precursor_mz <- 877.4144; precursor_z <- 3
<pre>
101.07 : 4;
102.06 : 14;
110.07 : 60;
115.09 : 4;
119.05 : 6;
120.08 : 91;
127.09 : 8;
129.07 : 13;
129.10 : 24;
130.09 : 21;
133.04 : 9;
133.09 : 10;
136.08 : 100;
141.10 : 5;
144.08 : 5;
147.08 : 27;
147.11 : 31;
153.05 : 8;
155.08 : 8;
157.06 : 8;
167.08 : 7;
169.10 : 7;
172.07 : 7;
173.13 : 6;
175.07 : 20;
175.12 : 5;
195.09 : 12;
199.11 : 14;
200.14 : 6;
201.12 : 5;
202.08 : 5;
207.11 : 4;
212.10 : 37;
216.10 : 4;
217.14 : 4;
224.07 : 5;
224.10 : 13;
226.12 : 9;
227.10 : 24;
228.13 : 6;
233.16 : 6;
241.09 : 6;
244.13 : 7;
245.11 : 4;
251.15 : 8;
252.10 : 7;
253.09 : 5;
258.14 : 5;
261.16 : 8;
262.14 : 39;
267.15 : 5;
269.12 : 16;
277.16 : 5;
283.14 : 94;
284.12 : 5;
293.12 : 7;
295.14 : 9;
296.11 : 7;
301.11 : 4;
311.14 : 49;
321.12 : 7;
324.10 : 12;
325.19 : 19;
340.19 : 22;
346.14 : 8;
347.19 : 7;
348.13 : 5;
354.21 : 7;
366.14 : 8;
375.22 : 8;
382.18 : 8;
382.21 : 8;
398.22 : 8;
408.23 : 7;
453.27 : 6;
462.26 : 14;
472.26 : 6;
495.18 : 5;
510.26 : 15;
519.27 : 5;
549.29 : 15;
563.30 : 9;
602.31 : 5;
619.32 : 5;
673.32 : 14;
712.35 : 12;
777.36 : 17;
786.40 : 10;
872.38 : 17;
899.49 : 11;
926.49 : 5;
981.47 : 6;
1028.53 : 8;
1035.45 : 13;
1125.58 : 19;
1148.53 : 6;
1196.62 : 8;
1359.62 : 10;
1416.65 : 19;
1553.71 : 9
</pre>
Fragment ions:
* 147.11 = y1
* 262.14 = y2
* 375.22 = y3
* 462.26 = y4
* 549.29 = y5
* 712.35 = y6
* 872.38 = y7
* 1035.45 = y8
* 1148.53 = y9
* 1359.62 = y11
* 1416.65 = y12
* 1553.71 = y13
* 777.36 = y13++
* 175.07 = b2
* 346.14 = b4
* 129.10 = y1-H2O
* 130.09 = y1-NH3
* 244.13 = y2-H2O
* 245.11 = y2-NH3
* 157.06 = b2-H2O
* 147.08 = a2
* 127.09 = GP-CO internal
* 144.08 = NG-CO internal
* 155.08 = GP internal
* 172.07 = NG internal
* 173.13 = SI-CO internal
* 195.09 = HG internal
* 200.14 = NL-CO internal
* 201.12 = SI internal
* 202.08 = SN internal
* 212.10 = PN internal
* 228.13 = NL internal
* 233.16 = LF-CO internal
* 251.15 = IH internal
* 261.16 = LF internal
* 267.15 = FF-CO internal
* 269.12 = NGP internal
* 277.16 = LY internal
* 295.14 = FF internal
* 296.11 = YC[+57.0215]-CO internal
* 324.10 = YC[+57.0215] internal
* 325.19 = PNL internal
* 382.21 = GPNL internal
* 398.22 = FIH internal
* 408.23 = LFF internal
* 472.26 = PNLF internal
* 619.32 = PNLFF internal
* 110.07 = immonium H
* 120.08 = immonium F
* 133.04 = immonium C(cam)
* 136.08 = immonium Y
Sequence: SSNGPNLFFIHGPNLYC[+57.0215]YSSIDK
Match probability: 99%
Molecular formula: C119H172N30O36S
Monoisotopic mass: 2629.2271 Da
Precursor error: -2.2 ppm
Share of listed intensity explained: 61%
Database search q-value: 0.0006
Protein's organism: Rattus norvegicus
Termini: one end was not made by the enzyme
Order not shown by the fragments: N3-G4, P5-I10, P13-N14

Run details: Derived from Rattus norvegicus. The sample: method: nanoLC-MS/MS, data-dependent acquisition, label-free. Cleavage enzyme: trypsin.